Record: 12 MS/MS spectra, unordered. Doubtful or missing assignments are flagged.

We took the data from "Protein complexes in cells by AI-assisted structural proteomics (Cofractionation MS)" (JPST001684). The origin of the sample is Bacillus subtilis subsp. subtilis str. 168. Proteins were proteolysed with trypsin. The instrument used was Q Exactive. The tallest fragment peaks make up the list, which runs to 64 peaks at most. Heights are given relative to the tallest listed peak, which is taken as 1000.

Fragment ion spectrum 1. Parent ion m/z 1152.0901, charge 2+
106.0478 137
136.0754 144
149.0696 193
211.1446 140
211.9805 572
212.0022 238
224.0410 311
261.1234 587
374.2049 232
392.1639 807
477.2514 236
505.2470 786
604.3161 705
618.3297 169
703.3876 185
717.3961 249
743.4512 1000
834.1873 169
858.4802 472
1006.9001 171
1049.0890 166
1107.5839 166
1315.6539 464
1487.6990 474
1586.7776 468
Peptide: IPYMLVVGDQEAEN[+0.9840]GAVNVRK (90%)
Modified residues: deamidation on N14; Share of listed intensity explained: 77%; Cleavages seen: 9 of 20; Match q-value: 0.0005; Organism: Bacillus subtilis; Order not fixed by the main ion series: I1-P2, G8-D9, Q10-E13, G15-K21
Marked peaks: 136.08 Y immonium | 211.14 b2 | 261.12 internal PY | 374.20 b3 | 392.16 internal PYM | 477.25 a4 | 505.25 b4 | 604.32 internal PYMLV | 618.33 b5 | 703.39 internal PYMLVV | 717.40 b6 | 743.45 y7 | 858.48 y8 | 1315.65 y12 | 1487.70 y14 | 1586.78 y15

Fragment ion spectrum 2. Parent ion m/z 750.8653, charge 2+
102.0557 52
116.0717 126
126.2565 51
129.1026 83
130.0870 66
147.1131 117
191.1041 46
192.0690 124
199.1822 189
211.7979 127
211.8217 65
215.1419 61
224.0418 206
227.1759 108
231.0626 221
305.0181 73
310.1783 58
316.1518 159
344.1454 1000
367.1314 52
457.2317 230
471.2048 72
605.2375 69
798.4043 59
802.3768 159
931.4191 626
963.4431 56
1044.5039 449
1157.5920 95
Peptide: none found

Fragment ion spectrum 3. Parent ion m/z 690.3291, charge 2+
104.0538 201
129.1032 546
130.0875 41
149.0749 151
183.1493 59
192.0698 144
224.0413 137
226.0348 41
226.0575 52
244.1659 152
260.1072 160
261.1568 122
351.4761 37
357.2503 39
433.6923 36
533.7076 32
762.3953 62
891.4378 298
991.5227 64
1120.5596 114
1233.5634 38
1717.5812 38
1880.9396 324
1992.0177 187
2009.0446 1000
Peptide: MQEN[+0.9840]GTFDVLPK (80%)
Marked peaks: 104.05 M immonium | 129.10 y1-18 | 130.09 y1-17 | 244.17 y2 | 260.11 b2 | 357.25 y3 | 991.52 y9 | 1120.56 y10 | 1233.56 b11

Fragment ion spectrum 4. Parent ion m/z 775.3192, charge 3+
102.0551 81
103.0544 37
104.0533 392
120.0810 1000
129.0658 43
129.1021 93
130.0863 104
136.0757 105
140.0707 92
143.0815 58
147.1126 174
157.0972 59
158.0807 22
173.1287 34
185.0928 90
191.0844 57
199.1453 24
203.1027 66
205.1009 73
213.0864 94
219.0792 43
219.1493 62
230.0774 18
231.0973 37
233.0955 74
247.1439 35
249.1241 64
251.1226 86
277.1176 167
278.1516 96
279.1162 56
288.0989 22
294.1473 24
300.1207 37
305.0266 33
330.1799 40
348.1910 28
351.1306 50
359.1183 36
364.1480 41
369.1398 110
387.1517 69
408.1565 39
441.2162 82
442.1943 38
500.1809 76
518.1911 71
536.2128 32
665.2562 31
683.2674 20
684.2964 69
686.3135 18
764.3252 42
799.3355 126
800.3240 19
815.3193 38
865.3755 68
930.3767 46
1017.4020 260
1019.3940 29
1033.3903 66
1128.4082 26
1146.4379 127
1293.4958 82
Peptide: ETSSMFVTM[+15.9949]FESMDNEYMK picked at isotope +1 (90%)
Modified residues: oxidation on M9; Share of listed intensity explained: 76%; Cleavages seen: 12 of 18; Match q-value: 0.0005; Organism: Bacillus subtilis; Order not fixed by the main ion series: E1-T2, S3-M5, V7-M9, N15-E16
Marked peaks: 102.06 a1 | 104.05 M immonium | 120.08 F immonium | 129.10 y1-18 | 130.09 y1-17 | 136.08 Y immonium | 147.11 y1 | 191.08 internal SM-28 | 203.10 a2 | 213.09 b2-18 | 219.08 internal SM | 219.15 internal FV-28 | 230.08 internal DN | 231.10 b2 | 247.14 internal FV | 251.12 internal MF-28 | 277.12 y4-17^2 | 278.15 y2 | 279.12 internal MF | 300.12 b3-18 | 330.18 internal FVT-18 | 348.19 internal FVT | 359.12 internal DNE | 364.15 internal FES | 387.15 b4-18 | 441.22 y3 | 518.19 b5-18 | 536.21 b5 | 665.26 b6-18 | 683.27 b6 | 684.30 y5 | 764.33 b7-18 | 799.34 y6 | 865.38 b8-18 | 930.38 y7 | 1017.40 y8 | 1146.44 y9 | 1293.50 y10

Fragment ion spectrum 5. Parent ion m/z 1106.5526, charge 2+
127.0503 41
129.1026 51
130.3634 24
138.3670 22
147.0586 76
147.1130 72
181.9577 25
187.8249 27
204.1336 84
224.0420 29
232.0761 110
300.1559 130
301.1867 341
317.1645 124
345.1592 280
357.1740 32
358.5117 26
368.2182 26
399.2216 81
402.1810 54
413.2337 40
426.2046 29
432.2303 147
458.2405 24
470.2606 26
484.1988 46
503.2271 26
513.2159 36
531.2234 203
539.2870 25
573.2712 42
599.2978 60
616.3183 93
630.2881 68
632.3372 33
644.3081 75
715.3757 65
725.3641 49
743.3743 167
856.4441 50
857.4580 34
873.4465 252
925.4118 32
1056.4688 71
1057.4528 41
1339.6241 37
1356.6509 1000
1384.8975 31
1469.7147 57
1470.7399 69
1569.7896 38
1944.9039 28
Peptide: C[+71.0371]GIGEIVIPENE[+14.0157]PGSSIMPGK (20%) / C[+71.0371]GIGEIVIPE[+14.0157]NEPGSSIMPGK (20%)
Same sequence; the site is what is uncertain.
Marked peaks under the best match: 129.10 y1-18 | 147.06 a1 | 147.11 y1 | 204.13 y2 | 232.08 b2 | 300.16 internal IGE | 301.19 y3 | 317.16 a3 | 345.16 b3 | 357.17 internal GIGE | 399.22 internal GEIV | 402.18 b4 | 432.23 y4 | 503.23 a5 | 513.22 b5-18 | 531.22 b5 | 573.27 internal PGSSIM | 630.29 y12^2 | 632.34 y6 | 644.31 b6 | 715.38 a7 | 725.36 b7-18 | 743.37 b7 | 856.44 b8 | 873.45 y9 | 1339.62 y13-17 | 1356.65 y13 | 1469.71 y14

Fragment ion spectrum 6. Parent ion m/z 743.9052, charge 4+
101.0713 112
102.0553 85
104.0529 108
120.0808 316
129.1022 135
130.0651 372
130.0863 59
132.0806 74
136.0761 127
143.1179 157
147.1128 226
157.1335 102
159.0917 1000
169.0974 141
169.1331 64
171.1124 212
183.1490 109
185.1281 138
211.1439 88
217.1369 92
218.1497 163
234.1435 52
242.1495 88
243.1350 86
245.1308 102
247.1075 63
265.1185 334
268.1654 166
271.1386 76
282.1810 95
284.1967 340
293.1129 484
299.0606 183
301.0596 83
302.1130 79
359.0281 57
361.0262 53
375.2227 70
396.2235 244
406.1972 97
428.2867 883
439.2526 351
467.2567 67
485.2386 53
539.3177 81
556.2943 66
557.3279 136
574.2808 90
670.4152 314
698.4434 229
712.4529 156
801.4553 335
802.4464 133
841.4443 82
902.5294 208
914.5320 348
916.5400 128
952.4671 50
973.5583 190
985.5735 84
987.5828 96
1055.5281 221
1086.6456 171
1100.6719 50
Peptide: EYIPAVQAGLEEALENGVLAGFPLIDIK picked at isotope +3 (85%) / EYIPAVQAGLEEALEN[+0.9840]GVLAGFPLIDIK picked at isotope +2 (5%)
Deamidation and a 13C precursor both add about 1 Da.
Modified residues: none; Share of listed intensity explained: 40%; Cleavages seen: 9 of 27; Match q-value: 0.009; Organism: Bacillus subtilis; Order not fixed by the main ion series: E1-Y2, P4-A5, V6-V18, G21-F22, P23-I25, D26-I27
Marked peaks under the best match: 101.07 Q immonium | 102.06 a1 | 120.08 F immonium | 129.10 y1-18 | 130.09 y1-17 | 136.08 Y immonium | 147.11 y1 | 242.15 internal AGL | 265.12 a2 | 268.17 internal PAV | 271.14 internal NGV | 282.18 internal IPA | 284.20 internal VLA | 293.11 b2 | 375.22 y3 | 396.22 internal PAVQ | 406.20 b3 | 439.25 internal PLID | 467.26 internal PAVQA | 485.24 b4-18 | 574.28 b5 | 698.44 y6 | 902.53 y8 | 973.56 y9 | 1086.65 y10

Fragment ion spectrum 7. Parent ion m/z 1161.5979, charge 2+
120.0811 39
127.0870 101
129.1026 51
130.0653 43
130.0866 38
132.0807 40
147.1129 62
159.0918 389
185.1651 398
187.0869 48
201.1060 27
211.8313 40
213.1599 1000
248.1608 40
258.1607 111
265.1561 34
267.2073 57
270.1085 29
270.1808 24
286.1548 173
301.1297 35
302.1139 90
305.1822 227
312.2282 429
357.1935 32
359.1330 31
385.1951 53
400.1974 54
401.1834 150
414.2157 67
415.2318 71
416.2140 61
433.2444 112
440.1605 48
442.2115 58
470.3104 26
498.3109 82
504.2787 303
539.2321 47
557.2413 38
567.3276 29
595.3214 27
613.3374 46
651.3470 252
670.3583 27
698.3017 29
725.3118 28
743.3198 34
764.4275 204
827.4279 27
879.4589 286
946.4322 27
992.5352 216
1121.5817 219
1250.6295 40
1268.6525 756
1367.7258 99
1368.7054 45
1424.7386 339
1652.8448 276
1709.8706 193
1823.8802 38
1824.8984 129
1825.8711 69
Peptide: LVVWN[+0.9840]GPMGVFEIDLFAQGTK (99%)
Modified residues: deamidation on N5; Share of listed intensity explained: 86%; Cleavages seen: 18 of 20; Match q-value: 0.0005; Organism: Bacillus subtilis; Order not fixed by the main ion series: L1-V2, P7-M8
Marked peaks: 120.08 F immonium | 129.10 y1-18 | 130.09 y1-17 | 147.11 y1 | 159.09 W immonium | 185.17 a2 | 213.16 b2 | 248.16 y2 | 258.16 internal VW-28 | 270.11 internal N[+0.9840]GP | 286.15 internal VW | 302.11 internal WN[+0.9840] | 305.18 y3 | 312.23 b3 | 359.13 internal WN[+0.9840]G | 401.18 internal VWN[+0.9840] | 415.23 y4-18 | 416.21 y4-17 | 433.24 y4 | 470.31 a4 | 498.31 b4 | 504.28 y5 | 595.32 b5-18 | 613.34 b5 | 651.35 y6 | 670.36 b6 | 764.43 y7 | 879.46 y8 | 992.54 y9 | 1121.58 y10 | 1250.63 y11-18 | 1268.65 y11 | 1367.73 y12 | 1424.74 y13 | 1652.84 y15 | 1709.87 y16 | 1824.90 y17

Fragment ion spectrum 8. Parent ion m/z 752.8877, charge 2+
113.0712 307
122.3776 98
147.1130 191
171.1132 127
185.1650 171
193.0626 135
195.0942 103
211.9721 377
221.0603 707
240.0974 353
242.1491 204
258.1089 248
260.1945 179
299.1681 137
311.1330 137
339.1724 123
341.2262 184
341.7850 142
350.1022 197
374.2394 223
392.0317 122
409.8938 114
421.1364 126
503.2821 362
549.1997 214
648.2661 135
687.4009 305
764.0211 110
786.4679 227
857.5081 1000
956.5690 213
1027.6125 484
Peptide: GM[+31.9898]EQAVAVAIENLK (90%)
Modified residues: dioxidation on M2; Share of listed intensity explained: 73%; Cleavages seen: 11 of 13; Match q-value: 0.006; Order not fixed by the main ion series: G1-M2, A9-I10
Marked peaks: 147.11 y1 | 171.11 internal AV | 193.06 a2 | 221.06 b2 | 240.10 internal EQ-18 | 242.15 internal AVA | 258.11 internal EQ | 260.19 y2 | 350.10 b3 | 374.24 y3 | 421.14 internal M[+31.9898]EQ | 503.28 y4 | 549.20 b5 | 648.27 b6 | 687.40 y6 | 786.47 y7 | 857.51 y8 | 956.57 y9 | 1027.61 y10

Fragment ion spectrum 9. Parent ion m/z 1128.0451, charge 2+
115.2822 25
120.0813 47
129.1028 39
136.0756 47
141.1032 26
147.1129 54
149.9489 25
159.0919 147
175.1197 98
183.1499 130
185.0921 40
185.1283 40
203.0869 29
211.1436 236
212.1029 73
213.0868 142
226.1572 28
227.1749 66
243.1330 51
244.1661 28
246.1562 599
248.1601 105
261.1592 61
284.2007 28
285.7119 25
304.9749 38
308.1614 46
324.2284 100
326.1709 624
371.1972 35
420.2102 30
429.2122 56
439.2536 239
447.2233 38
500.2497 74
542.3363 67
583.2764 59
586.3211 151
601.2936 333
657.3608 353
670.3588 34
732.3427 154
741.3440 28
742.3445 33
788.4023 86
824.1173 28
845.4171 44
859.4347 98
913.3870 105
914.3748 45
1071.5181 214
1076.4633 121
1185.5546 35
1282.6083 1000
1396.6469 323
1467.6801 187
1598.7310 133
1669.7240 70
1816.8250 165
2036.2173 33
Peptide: DPIIFAMANPNPEIMPE[+14.0157]DAR (60%) / DPIIFAMANPNPEIMPED[+14.0157]AR (30%)
Same sequence; the site is what is uncertain.
Organism: Bacillus subtilis
Marked peaks under the best match: 120.08 F immonium | 175.12 y1 | 183.15 internal PI-28 | 185.09 a2 | 203.09 internal AM | 211.14 internal PI | 212.10 internal NP | 213.09 b2 | 227.17 internal II | 243.13 internal EI | 246.16 y2 | 261.16 internal IF | 308.16 b3-18 | 324.23 internal PII | 326.17 b3 | 439.25 b4 | 542.34 internal PIIFA | 583.28 y5-18 | 586.32 b5 | 601.29 y5 | 657.36 b6 | 732.34 y6 | 788.40 b7 | 845.42 y7 | 859.43 b8 | 1071.52 y9 | 1185.55 y10 | 1282.61 y11 | 1396.65 y12 | 1467.68 y13 | 1598.73 y14 | 1816.83 y16

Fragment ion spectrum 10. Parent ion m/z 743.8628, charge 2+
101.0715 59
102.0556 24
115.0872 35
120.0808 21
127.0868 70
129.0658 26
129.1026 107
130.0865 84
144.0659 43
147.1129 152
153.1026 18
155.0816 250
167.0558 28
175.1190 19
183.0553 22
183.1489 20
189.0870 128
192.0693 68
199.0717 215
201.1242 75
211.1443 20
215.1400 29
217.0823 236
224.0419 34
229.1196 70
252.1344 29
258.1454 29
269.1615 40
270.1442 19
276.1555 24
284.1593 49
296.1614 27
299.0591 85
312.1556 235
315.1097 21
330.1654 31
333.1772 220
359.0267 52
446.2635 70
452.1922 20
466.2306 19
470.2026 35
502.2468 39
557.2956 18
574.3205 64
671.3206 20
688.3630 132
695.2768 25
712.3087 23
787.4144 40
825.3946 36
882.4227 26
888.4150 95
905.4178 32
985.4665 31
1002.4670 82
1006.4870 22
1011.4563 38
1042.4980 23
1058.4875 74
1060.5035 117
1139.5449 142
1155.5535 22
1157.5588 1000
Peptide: DTLPGPW[+31.9898]NQIGEK (90%)
Modified residues: dioxidation on W7; Share of listed intensity explained: 76%; Cleavages seen: 10 of 12; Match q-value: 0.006; Organism: Bacillus subtilis; Order not fixed by the main ion series: D1-T2, P6-W7
Marked peaks: 101.07 Q immonium | 102.06 E immonium | 127.09 internal PG-28 | 129.10 y1-18 | 130.09 y1-17 | 147.11 y1 | 155.08 internal PG | 183.15 internal LP-28 | 189.09 a2 | 199.07 b2-18 | 211.14 internal LP | 215.14 internal TL | 217.08 b2 | 252.13 internal PGP | 258.15 y2-18 | 276.16 y2 | 312.16 b3-18 | 330.17 b3 | 333.18 y3 | 446.26 y4 | 466.23 b5-18 | 470.20 internal PGPW[+31.9898] | 502.25 y8^2 | 557.30 y5-17 | 574.32 y5 | 688.36 y6 | 712.31 internal PGPW[+31.9898]NQ | 888.42 y7-18 | 985.47 y8-18 | 1042.50 y9-18 | 1060.50 y9 | 1139.54 y10-18 | 1157.56 y10

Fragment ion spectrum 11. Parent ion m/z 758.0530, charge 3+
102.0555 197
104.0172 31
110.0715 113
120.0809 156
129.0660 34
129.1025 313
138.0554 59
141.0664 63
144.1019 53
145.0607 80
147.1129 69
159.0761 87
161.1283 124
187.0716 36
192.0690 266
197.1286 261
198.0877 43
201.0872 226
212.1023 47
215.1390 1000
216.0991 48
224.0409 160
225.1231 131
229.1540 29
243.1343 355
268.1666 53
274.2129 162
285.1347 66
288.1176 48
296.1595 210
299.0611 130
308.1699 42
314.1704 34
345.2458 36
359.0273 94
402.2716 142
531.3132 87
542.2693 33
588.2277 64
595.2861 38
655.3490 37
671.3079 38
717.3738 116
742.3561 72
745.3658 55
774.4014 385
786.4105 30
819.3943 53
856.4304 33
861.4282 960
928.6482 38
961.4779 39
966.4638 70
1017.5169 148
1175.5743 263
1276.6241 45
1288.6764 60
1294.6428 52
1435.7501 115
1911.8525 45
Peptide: no reliable match

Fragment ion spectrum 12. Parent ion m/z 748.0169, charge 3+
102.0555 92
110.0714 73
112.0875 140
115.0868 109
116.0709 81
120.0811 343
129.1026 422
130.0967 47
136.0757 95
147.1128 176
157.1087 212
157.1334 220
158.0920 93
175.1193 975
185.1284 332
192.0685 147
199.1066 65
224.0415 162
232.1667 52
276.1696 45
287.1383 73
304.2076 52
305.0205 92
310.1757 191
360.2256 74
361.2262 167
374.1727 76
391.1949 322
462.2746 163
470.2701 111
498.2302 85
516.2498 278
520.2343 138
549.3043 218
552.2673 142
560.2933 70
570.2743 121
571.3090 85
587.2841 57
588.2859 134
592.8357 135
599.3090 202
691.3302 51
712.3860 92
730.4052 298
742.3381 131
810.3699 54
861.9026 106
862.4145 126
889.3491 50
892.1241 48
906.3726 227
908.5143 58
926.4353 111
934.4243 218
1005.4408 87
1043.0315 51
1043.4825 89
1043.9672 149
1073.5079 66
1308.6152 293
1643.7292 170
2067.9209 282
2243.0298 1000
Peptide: RLAEEYGDRFVNE[+14.0157]EESER (45%) / RLAEEYGDRFVNEE[+14.0157]ESER (45%)
Same sequence; the site is what is uncertain.
Organism: Bacillus subtilis
Marked peaks under the best match: 102.06 E immonium | 112.09 R-17 immonium | 120.08 F immonium | 136.08 Y immonium | 157.11 y1-18 | 157.13 internal LA-28 | 158.09 y1-17 | 175.12 y1 | 185.13 internal LA | 287.14 y2-17 | 374.17 y3-17 | 391.19 y3 | 470.27 b4 | 520.23 y4 | 599.31 b5 | 742.34 precursor-17^3 | 861.90 b14^2 | 889.35 y7-17 | 906.37 y7 | 926.44 b15^2 | 934.42 b8 | 1005.44 y8 | 1043.48 y17^2 | 1073.51 b9-17 | 1308.62 y10 | 1643.73 y13 | 2067.92 b17